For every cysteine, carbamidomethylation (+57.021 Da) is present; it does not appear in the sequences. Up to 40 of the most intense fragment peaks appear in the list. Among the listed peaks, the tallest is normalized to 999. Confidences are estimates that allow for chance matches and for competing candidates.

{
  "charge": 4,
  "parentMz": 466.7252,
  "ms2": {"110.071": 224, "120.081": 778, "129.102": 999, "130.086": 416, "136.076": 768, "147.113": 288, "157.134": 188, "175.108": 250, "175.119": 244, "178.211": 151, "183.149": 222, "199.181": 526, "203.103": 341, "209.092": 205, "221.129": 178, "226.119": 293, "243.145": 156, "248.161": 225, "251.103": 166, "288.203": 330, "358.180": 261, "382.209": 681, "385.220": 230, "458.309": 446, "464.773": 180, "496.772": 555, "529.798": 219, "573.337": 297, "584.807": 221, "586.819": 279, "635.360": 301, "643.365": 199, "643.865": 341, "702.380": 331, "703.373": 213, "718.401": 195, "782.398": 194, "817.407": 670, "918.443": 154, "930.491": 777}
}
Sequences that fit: {"TTFDYENPLM[+15.9949]HIHTK isolated at M+1": "fairly high"}
Modified residues: oxidation on M10; Formula: C83H123N21O26S; Intensity explained: 45%; Bond coverage: 7 of 14
Peak assignments: 147.113 = y1, 248.161 = y2, 385.220 = y3, 635.360 = y5, 782.398 = y6, 496.772 = y8++, 203.103 = b2, 129.102 = y1-H2O, 130.086 = y1-NH3, 718.401 = y6-CH4SO, 464.773 = y8-CH4SO++, 175.108 = a2, 358.180 = internal PLM[+15.9949], 110.071 = imm(H), 120.081 = imm(F), 136.076 = imm(Y)

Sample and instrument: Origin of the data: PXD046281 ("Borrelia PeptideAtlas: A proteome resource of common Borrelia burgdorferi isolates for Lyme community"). The sample under study is from Borreliella burgdorferi. Sample conditions: run type: fraction series; strain: B31-5A4; extract: total proteome, high pH reversed-phase fractionation; fraction: fraction 5.